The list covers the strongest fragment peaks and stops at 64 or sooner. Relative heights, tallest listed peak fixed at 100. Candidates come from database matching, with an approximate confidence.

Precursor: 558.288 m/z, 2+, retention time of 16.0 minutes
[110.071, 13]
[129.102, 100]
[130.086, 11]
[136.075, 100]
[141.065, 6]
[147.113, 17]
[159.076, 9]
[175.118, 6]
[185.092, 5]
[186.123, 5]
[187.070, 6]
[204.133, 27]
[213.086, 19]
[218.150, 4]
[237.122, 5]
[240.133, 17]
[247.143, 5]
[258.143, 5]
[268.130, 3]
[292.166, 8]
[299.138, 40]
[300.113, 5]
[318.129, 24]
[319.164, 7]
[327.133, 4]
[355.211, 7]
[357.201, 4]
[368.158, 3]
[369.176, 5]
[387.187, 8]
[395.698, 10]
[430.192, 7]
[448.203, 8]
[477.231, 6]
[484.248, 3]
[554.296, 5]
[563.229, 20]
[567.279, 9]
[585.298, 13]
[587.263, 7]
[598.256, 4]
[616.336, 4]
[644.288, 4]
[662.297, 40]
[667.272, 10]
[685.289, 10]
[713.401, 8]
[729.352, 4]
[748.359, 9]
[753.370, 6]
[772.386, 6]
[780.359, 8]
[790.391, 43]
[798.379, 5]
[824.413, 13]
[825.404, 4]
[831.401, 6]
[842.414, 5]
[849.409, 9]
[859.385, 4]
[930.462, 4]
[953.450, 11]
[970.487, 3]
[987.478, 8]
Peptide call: KYASVYQEK (prob. 0.99)
Modified residues: none | Molecular formula: C51H78N12O16 | Calculated mass: 1114.5659 Da | Bond coverage: 5 of 8 | Stretches of unproven order: S4-V5, Y6-E8
Peak assignments:
m/z 129.10: y1-H2O
m/z 136.08: immonium Y
m/z 147.11: y1
m/z 824.41: y7
m/z 130.09: y1-NH3
m/z 567.28: y4
m/z 292.17: b2
m/z 987.48: y8
m/z 387.19: y3-NH3
m/z 753.37: y6
m/z 258.14: y2-H2O

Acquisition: Protein cleavage by trypsin. Instrument = Orbitrap Exploris 480; fragmentation = HCD.